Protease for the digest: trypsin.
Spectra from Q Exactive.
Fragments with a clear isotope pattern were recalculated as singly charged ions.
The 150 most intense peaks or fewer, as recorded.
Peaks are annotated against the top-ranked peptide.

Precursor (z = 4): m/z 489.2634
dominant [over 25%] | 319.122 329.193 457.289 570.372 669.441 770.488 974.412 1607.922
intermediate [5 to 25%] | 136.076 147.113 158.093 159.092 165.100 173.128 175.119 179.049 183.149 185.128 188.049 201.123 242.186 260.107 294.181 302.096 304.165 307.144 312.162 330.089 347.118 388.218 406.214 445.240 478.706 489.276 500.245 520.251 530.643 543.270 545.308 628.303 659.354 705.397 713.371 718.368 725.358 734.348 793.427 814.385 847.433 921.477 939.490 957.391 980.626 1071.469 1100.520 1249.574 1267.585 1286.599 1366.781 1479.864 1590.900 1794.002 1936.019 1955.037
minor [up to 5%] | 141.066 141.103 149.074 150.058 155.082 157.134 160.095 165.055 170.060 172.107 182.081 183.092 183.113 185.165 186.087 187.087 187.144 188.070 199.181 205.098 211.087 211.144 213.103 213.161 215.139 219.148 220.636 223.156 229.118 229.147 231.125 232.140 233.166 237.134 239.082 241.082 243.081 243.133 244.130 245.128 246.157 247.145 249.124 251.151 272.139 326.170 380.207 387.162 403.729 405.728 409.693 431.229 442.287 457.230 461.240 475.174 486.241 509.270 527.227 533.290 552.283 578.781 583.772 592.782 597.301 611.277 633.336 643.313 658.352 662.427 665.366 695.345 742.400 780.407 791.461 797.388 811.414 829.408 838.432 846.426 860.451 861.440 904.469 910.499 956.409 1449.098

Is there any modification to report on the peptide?
Yes, the following: carbamidomethylation on C1.

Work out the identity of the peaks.
175.119 is y1, 232.140 is y2, 329.193 is y3, 165.100 is y3^2, 457.289 is y4, 229.147 is y4^2, 570.372 is y5, 669.441 is y6, 770.488 is y7, 442.287 is y8^2, 980.626 is y9, 1366.781 is y12, 1479.864 is y13, 1607.922 is y14, 1794.002 is y15, 347.118 is b2, 475.174 is b3, 974.412 is b7, 1071.469 is b8, 592.782 is b9^2, 158.093 is y1-17, 220.636 is y4-17^2, 1590.900 is y14-17, 956.409 is b7-18, 957.391 is b7-17, 478.706 is b7-18^2, 527.227 is b8-18^2, 583.772 is b9-18^2, 1267.585 is b10-18, 319.122 is a2, 155.082 is internal PG, 173.128 is internal TV-28, 183.113 is internal TV-18, 183.149 is internal PL-28, 185.165 is internal VL-28, 187.144 is internal LT-28, 201.123 is internal TV, 211.144 is internal PL, 213.161 is internal VL, 215.139 is internal LT, 242.186 is internal LK, 326.170 is internal DPL, 387.162 is internal RDD, 500.245 is internal IRDD, 159.092 is imm. W, 160.095 is imm. W 13C

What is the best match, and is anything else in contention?
* C[Carbamidomethyl]WQIRDDPLTVLKPGR	99%